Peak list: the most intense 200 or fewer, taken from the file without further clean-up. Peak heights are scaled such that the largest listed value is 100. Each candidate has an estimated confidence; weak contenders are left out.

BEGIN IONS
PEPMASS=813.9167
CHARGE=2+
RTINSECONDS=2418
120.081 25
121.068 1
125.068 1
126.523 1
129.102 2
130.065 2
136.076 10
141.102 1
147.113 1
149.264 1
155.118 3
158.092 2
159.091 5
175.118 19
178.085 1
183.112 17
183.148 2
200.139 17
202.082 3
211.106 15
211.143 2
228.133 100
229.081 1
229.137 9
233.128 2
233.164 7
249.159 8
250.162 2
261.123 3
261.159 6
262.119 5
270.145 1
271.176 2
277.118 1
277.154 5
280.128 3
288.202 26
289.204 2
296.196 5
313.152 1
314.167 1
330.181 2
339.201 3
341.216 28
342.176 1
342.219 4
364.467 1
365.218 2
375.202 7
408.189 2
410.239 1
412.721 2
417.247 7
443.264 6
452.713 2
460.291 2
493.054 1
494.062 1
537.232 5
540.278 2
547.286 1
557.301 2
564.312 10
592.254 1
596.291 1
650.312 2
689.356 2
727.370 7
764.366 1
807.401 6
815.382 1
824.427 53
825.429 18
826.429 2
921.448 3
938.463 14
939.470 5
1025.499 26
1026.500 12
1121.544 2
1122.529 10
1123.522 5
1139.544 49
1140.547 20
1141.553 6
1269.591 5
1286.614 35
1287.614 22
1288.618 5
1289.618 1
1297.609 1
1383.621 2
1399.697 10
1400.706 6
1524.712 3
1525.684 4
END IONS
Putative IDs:
  LNLFNSNPYFELR [99%]
Monoisotopic mass: 1625.8202 Da; Precursor error: -0.8 ppm; Share of listed intensity explained: 83%; Organism: Saccharomyces cerevisiae; Precursor neutral mass: 1625.819 Da; Residues the ladder does not order: L1-N2
Peaks accounted for: 175.118 y1 | 288.202 y2 | 417.247 y3 | 564.312 y4 | 727.370 y5 | 824.427 y6 | 412.721 y6++ | 938.463 y7 | 1025.499 y8 | 1139.544 y9 | 1286.614 y10 | 1399.697 y11 | 228.133 b2 | 341.216 b3 | 689.356 b6 | 158.092 y1-NH3 | 271.176 y2-NH3 | 547.286 y4-NH3 | 807.401 y6-NH3 | 921.448 y7-NH3 | 1269.591 y10-NH3 | 211.106 b2-NH3 | 200.139 a2 | 202.082 int(NS) | 233.128 int(PY-CO) | 233.164 int(LF-CO) | 261.123 int(PY) | 261.159 int(LF) | 262.119 int(FN) | 277.118 int(FE) | 375.202 int(NLF) | 408.189 int(PYF) | 537.232 int(PYFE) | 650.312 int(PYFEL) | 120.081 immonium F | 136.076 immonium Y | 229.137 b2 isotope | 289.204 y2 isotope | 342.219 b3 isotope | 825.429 y6 isotope | 826.429 y6 2nd isotope | 939.470 y7 isotope | 1026.500 y8 isotope | 1140.547 y9 isotope | 1141.553 y9 2nd isotope | 1287.614 y10 isotope | 1288.618 y10 2nd isotope | 1289.618 y10 3rd isotope | 1400.706 y11 isotope

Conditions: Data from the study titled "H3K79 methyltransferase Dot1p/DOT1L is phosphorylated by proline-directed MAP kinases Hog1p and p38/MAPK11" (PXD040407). Sample species: Saccharomyces cerevisiae. The protein sample was treated with trypsin for digestion. Acquisition was done on Q Exactive HF.